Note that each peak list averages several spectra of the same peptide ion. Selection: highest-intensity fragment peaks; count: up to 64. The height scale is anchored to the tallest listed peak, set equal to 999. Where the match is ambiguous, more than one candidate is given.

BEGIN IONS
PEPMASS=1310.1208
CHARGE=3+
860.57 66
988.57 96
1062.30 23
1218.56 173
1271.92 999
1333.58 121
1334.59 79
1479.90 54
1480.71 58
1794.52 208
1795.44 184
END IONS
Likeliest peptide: LREYLS(ph)DEDDDEDDDDDDDDDDDDDDKEQEPK
Certainty: uncertain, 45%
Other candidates: LREY(ph)LSDEDDDEDDDDDDDDDDDDDDKEQEPK, outside chance, 15%
Too few site-determining ions to place the modification firmly.
Labelled peaks, assuming the first: 988.57 y8+; 1218.56 y10+; 1333.58 y11+; 1334.59 y11+ isotope; 1479.90 b25-H3PO4++; 1794.52 b30-H3PO4++

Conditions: Sample organism: Plasmodium falciparum. Precursors were fragmented using CID. Fragment m/z values are accurate only to about 0.5.